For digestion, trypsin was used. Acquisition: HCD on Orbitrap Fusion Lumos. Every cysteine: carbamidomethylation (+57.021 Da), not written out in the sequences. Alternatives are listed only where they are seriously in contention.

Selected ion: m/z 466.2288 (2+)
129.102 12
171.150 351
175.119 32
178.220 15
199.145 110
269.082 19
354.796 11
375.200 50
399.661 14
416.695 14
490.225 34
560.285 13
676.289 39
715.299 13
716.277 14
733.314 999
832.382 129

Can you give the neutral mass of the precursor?
Using (m/z − 1.00728) × 2, the mass is 930.443 Da.

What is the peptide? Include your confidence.
1) VVGGEDAER (prob. 0.99)

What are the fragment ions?
733.314 y7
171.150 a2
832.382 y8
199.145 b2
375.200 y3
676.289 y6
490.225 y4
175.119 y1
416.695 y8^2+
715.299 y7-18

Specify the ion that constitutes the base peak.
m/z 733.314, ion y7, the last 7 residues (GGEDAER), charge 1+.

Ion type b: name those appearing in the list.
b2.

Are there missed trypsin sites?
None.